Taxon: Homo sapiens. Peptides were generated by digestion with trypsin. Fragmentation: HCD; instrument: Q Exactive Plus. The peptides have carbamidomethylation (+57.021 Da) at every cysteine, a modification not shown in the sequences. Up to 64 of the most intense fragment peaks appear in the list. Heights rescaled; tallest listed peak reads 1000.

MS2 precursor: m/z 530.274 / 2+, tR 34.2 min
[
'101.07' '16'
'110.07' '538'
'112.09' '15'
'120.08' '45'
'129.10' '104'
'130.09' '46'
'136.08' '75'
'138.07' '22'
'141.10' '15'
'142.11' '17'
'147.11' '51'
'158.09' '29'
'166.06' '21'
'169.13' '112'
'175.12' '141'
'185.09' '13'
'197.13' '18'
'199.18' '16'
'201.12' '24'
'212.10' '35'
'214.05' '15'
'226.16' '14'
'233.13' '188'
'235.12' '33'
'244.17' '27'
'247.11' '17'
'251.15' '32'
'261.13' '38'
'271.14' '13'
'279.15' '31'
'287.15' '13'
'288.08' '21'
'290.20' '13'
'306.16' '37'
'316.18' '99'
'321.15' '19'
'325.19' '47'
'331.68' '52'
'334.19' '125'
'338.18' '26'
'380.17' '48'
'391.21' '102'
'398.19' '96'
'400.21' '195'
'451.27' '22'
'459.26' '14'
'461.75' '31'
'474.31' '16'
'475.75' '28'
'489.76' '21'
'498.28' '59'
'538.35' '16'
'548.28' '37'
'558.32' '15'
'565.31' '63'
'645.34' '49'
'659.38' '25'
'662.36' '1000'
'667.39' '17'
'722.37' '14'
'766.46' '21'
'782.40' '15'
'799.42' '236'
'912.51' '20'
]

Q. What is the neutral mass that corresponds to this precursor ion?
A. The expression (m/z − 1.00728) × 2 evaluates to 1058.533 Da.

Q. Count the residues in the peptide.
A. 8 amino acid residues.

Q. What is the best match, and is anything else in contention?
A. M[+15.9949]IHPNLYR (0.99)

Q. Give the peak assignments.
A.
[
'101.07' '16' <unknown>
'110.07' '538' <immonium H>
'112.09' '15' <immonium R-17>
'120.08' '45' <unknown>
'129.10' '104' <unknown>
'130.09' '46' <unknown>
'136.08' '75' <immonium Y>
'138.07' '22' <unknown>
'141.10' '15' <unknown>
'142.11' '17' <unknown>
'147.11' '51' <unknown>
'158.09' '29' <y1-17>
'166.06' '21' <unknown>
'169.13' '112' <unknown>
'175.12' '141' <y1>
'185.09' '13' <unknown>
'197.13' '18' <b2-64>
'199.18' '16' <unknown>
'201.12' '24' <unknown>
'212.10' '35' <int(PN)>
'214.05' '15' <unknown>
'226.16' '14' <unknown>
'233.13' '188' <a2>
'235.12' '33' <int(HP)>
'244.17' '27' <unknown>
'247.11' '17' <unknown>
'251.15' '32' <int(IH)>
'261.13' '38' <unknown>
'271.14' '13' <unknown>
'279.15' '31' <unknown>
'287.15' '13' <unknown>
'288.08' '21' <unknown>
'290.20' '13' <unknown>
'306.16' '37' <unknown>
'316.18' '99' <unknown>
'321.15' '19' <y2-17>
'325.19' '47' <int(PNL)>
'331.68' '52' <y5(2+)>
'334.19' '125' <b3-64>
'338.18' '26' <y2>
'380.17' '48' <b3-18>
'391.21' '102' <unknown>
'398.19' '96' <b3>
'400.21' '195' <y6(2+)>
'451.27' '22' <y3>
'459.26' '14' <unknown>
'461.75' '31' <unknown>
'474.31' '16' <unknown>
'475.75' '28' <unknown>
'489.76' '21' <unknown>
'498.28' '59' <precursor-64(2+)>
'538.35' '16' <unknown>
'548.28' '37' <y4-17>
'558.32' '15' <unknown>
'565.31' '63' <y4>
'645.34' '49' <y5-17>
'659.38' '25' <unknown>
'662.36' '1000' <y5>
'667.39' '17' <unknown>
'722.37' '14' <b6>
'766.46' '21' <unknown>
'782.40' '15' <y6-17>
'799.42' '236' <y6>
'912.51' '20' <y7>
]

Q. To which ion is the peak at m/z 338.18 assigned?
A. m/z 338.18 is due to y2, that is, the last 2 residues (YR), charge 1+.